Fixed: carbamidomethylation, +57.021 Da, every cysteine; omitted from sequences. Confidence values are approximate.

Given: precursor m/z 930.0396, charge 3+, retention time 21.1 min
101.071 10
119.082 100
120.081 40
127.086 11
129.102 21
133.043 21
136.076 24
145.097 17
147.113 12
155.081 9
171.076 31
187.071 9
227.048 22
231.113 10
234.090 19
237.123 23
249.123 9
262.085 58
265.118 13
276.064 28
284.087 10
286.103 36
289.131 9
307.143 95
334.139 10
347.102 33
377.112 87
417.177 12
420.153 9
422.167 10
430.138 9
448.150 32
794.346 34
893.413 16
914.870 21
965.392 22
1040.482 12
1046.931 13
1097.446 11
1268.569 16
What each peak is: 147.113 (y(1) +K); 307.143 (y(2) +C); 422.167 (y(3) +D); 794.346 (y(6) +SRE); 893.413 (y(7) +V); 1040.482 (y(8) +F); 1268.569 (y(10) +NN); 914.870 (y(16)^2+); 965.392 (y(17)^2+ +T); 1046.931 (y(18)^2+ +Y); 1097.446 (y(19)^2+ +T); 262.085 (b(2) +TC); 377.112 (b(3) +D); 448.150 (b(4) +A); 129.102 (y(1)-H2O); 289.131 (y(2)-H2O); 430.138 (b(4)-H2O); 234.090 (a(2)); 420.153 (a(4)); 187.071 (internal DA); 231.113 (internal FT-H2O); 237.123 (internal TY-CO); 249.123 (internal FT); 265.118 (internal TY); 276.064 (internal CD); 334.139 (internal DAF); 347.102 (internal CDA); 120.081 (imm(F)); 133.043 (imm(C(cam))); 136.076 (imm(Y))
Proposed peptide: TCDAFTYTGCGGNDNNFVSREDCK (0.99)
Modifications: only the fixed ones
Elemental formula: C112H166N34O44S3
Share of listed intensity explained: 74%
Cleavages seen: 14 of 23
Source protein: Tissue factor pathway inhibitor 2 (TFPI2, P48307)
Location: 182-205

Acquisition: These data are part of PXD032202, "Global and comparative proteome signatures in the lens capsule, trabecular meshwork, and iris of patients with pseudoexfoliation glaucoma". Organism(s): Homo sapiens. Experimental condition: clinical group: pseudoexfoliation glaucoma. Protease: trypsin. Tandem mass spectra were obtained on Q Exactive by means of HCD fragmentation.